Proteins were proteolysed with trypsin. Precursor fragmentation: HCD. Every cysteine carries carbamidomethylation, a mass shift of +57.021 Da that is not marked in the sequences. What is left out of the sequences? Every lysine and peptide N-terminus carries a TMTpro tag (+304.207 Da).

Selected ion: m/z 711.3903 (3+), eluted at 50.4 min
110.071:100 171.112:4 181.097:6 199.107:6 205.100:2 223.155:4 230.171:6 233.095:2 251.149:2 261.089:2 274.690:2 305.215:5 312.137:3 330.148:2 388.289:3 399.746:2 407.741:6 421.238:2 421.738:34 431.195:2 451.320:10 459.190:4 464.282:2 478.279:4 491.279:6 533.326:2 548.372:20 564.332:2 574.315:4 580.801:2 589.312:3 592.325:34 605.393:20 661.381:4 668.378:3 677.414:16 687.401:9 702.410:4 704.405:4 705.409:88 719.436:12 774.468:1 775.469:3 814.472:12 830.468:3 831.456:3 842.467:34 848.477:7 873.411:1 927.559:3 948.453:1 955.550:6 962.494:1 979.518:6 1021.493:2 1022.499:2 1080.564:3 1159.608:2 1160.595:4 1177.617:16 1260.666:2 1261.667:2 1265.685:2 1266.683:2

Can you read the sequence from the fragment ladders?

The precursor, m/z 711.3903 with charge state 3+, has neutral mass 2131.149 Da.

y series, reading in from the C-terminus, initial value water plus a proton (19.018):
y1 451.320: +432.302 = K(+304.21)
y2 548.372: +97.052 = P
y3 605.393: +57.021 = G
y4 719.436: +114.043 = N
y5 848.477: +129.041 = E
y6 979.518: +131.041 = M
y7 1080.564: +101.046 = T
y8 1177.617: +97.053 = P
MH+ minus the last y ion: 954.54 = residues not identified by this step

b ladder, read from the N-terminal end, beginning with a proton (1.007):
b(n) 491.279: +490.272 = tentatively W, or A + D, or E + G, after taking off the terminal +304.21, order unknown
b(n) 592.325: +101.046 = T
b(n) 705.409: +113.084 = L/I
b(n) 842.467: +137.058 = H
b(n) 955.550: +113.083 = L/I

These steps get as far as (490.272 Da)TLHLPTMENGPK, leaving the gaps open. Mass does not tell L from I, so L stands for either.

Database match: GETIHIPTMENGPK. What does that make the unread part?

490.272 = [TMTpro]-GE (calculated 490.271)
Total: 2131.159 Da calculated, 2131.149 Da from the precursor.

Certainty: 0.99
Annotation:
imm. H	110.071
internal PT-CO	171.112
internal PT-H2O	181.097
internal PT	199.107
internal TM-CO	205.100
internal IH-CO	223.155
internal TM	233.095
internal IH	251.149
internal ME	261.089
y2++	274.690
whole tag	305.215
internal PTM-H2O	312.137
internal PTM	330.148
b5++	421.738
y1+	451.320
internal PTME	459.190
b6++	478.279
b2+	491.279
y2+	548.372
a3+	564.332
b3-H2O+	574.315
y8-NH3++	580.801
y8++	589.312
b3+	592.325
y3+	605.393
a4+	677.414
b4-H2O+	687.401
y4-NH3+	702.410
b4+	705.409
y4+	719.436
a5+	814.472
y5-H2O+	830.468
y5-NH3+	831.456
b5+	842.467
y5+	848.477
a6+	927.559
b6+	955.550
y6-NH3+	962.494
y6+	979.518
y7+	1080.564
y8-H2O+	1159.608
y8-NH3+	1160.595
y8+	1177.617
b9-H2O+	1266.683